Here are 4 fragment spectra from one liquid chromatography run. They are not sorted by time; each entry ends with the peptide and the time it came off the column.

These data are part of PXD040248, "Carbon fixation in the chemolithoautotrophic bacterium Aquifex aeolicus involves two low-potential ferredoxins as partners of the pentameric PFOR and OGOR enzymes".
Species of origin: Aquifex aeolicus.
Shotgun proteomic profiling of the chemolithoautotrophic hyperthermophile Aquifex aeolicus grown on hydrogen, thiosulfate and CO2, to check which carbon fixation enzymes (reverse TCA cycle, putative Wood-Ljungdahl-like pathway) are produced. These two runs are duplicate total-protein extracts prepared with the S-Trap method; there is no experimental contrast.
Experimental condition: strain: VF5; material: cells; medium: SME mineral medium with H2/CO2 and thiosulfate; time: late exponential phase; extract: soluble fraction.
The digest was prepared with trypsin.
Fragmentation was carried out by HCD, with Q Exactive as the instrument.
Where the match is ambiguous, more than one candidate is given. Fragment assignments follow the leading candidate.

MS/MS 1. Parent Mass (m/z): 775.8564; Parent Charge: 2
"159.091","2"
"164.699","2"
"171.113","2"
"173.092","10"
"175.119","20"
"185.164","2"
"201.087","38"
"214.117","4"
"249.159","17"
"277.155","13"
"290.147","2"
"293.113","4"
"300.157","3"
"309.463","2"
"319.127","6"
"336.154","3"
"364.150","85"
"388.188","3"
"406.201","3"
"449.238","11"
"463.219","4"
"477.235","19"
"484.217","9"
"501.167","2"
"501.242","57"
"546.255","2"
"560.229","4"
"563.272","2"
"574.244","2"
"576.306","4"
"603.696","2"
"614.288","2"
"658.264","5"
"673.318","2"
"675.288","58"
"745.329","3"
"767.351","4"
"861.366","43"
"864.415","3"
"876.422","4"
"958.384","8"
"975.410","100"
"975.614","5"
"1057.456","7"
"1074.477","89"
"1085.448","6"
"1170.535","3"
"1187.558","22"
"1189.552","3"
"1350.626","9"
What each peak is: W immonium (159.091), a2 (173.092), y1 (175.119), b2 (201.087), VN internal (214.117), YI-CO internal (249.159), YI internal (277.155), y2 (290.147), EY internal (293.113), a3 (336.154), b3 (364.150), a4 (449.238), b4 (477.235), y4-NH3 (484.217), y4 (501.242), VNWC[+71.0371] internal (574.244), b5 (576.306), y5-NH3 (658.264), b6-NH3 (673.318), y5 (675.288), y6 (861.366), b7 (876.422), y7-NH3 (958.384), y7 (975.410), y8-NH3 (1057.456), y8 (1074.477), y9-NH3 (1170.535), y9 (1187.558), y10 (1350.626)
Plausible peptides:
1) AEYIVNWC[+71.0371]PNDR, probable
RT (min): 104.4

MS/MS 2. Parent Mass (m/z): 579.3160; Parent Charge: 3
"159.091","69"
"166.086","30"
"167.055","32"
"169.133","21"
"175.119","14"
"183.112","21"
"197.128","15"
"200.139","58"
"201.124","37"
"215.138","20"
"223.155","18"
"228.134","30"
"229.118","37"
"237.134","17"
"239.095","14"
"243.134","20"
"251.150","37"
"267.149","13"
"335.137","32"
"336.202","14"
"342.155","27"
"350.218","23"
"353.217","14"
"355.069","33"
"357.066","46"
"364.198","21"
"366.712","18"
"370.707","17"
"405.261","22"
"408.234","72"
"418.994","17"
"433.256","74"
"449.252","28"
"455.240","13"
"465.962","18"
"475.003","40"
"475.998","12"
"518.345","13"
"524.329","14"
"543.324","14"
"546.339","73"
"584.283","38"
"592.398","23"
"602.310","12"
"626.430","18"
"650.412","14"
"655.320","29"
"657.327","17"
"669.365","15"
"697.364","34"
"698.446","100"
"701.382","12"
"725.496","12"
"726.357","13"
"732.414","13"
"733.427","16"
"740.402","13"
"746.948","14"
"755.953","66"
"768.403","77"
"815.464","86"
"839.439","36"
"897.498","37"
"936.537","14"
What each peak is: W immonium (159.091), y1 (166.086), VVH internal (336.202), b3 (342.155), VHI internal (350.218), LAAP internal (353.217), PVVH internal (433.256), y7++ (449.252), b4 (455.240), PVVHI internal (546.339), b5 (584.283), y4 (602.310), b6 (697.364), y5 (701.382), PVVHIW internal (732.414), b7 (768.403), b8 (839.439), y7 (897.498)
Plausible peptides:
1) FGHIELAAPVVHIWF, secure
RT (min): 137.3

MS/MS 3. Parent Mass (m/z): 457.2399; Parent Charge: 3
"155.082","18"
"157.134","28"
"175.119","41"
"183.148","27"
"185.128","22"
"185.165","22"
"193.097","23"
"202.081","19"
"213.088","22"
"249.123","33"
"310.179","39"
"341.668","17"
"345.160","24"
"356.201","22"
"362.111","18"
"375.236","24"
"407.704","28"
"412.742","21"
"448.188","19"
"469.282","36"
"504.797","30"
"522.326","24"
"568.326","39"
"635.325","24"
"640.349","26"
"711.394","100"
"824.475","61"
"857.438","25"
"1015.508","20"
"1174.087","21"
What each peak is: AL-CO internal (157.134), y1 (175.119), AL internal (185.128), b2 (202.081), C[+57.0215]AL internal (345.160), y6++ (356.201), b3 (362.111), y3 (375.236), y7++ (412.742), y8++ (469.282), y9++ (504.797), y5 (640.349), y6 (711.394), y7 (824.475)
Plausible peptides:
1) SNC[+57.0215]ALIAQHLSR, secure
RT (min): 56.3

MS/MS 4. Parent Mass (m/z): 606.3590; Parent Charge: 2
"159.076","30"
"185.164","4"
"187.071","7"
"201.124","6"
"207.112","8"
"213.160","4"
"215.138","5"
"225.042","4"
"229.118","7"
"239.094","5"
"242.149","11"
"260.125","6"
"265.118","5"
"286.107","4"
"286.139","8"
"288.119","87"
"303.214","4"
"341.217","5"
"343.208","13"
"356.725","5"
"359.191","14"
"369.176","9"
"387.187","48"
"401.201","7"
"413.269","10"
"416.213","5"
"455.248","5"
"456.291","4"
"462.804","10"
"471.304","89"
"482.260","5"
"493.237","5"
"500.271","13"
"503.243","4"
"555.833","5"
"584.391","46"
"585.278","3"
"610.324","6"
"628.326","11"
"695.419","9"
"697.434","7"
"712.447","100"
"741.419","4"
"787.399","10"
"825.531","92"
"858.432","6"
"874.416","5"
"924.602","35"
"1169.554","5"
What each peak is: b2 (159.076), VI-CO internal (185.164), GQ[+0.9840] internal (187.071), Q[+0.9840]V-CO internal (201.124), VI internal (213.160), Q[+0.9840]V internal (229.118), IQ internal (242.149), a3 (260.125), GQ[+0.9840]V internal (286.139), b3 (288.119), y2 (303.214), VIQ internal (341.217), y6++ (356.725), a4 (359.191), b4-H2O (369.176), b4 (387.187), y7++ (413.269), y8++ (462.804), y4 (471.304), b5-H2O (482.260), b5 (500.271), y10++ (555.833), y5 (584.391), b6-H2O (610.324), b6 (628.326), y6-NH3 (695.419), y6 (712.447), b7 (741.419), y7 (825.531), y8 (924.602)
Plausible peptides:
1) TGQ[+0.9840]VIQIPARK, secure
RT (min): 52.5